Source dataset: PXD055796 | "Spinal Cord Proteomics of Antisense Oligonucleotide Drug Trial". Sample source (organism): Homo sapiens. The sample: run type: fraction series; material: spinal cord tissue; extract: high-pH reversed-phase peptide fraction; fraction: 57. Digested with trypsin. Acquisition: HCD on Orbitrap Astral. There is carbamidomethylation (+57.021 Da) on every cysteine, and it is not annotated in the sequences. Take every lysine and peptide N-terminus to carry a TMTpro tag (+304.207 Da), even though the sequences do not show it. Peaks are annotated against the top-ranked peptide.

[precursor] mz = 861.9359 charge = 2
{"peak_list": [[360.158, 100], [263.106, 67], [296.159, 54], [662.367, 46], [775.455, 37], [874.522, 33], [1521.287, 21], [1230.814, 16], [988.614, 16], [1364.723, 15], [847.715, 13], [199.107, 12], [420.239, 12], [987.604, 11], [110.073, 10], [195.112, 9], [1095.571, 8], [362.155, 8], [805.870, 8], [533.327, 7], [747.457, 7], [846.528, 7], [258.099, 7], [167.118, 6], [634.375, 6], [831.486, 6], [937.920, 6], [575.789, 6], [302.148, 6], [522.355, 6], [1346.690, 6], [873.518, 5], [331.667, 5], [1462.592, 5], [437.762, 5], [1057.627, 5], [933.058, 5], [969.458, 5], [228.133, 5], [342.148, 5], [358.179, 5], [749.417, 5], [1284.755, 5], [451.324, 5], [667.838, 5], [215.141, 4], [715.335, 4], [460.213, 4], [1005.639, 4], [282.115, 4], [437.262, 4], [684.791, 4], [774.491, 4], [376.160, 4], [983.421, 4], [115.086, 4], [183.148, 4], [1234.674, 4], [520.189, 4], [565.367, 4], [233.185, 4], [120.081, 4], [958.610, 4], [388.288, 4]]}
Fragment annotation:
  263.11 y2+
  360.16 y3+
  420.24 b1+
  533.33 b2+
  662.37 b3+
  775.46 b4+
  874.52 b5+
  987.60 b6+
  1234.67 b8+
  199.11 y2-CH4SO+
  296.16 y3-CH4SO+
  342.15 y3-H2O+
  634.38 a3+
  747.46 a4+
  846.53 a5+
  167.12 int PP-CO
  195.11 int PP
Proposed sequence: DLEIVLCSEPPM(ox)
Certainty: 99%
Modified residues: oxidation on M12 | Molecular formula: C68[13C]7H124N14[15N]2O25S2 | Monoisotopic mass: 1721.8541 Da | Backbone bonds with an ion: 9 of 11 | Source protein: Calretinin (CALB2, P22676) | Protein's organism: Homo sapiens | Observed mass: 1721.857 Da | Order not fixed by the main ion series: C7-S8, P11-M12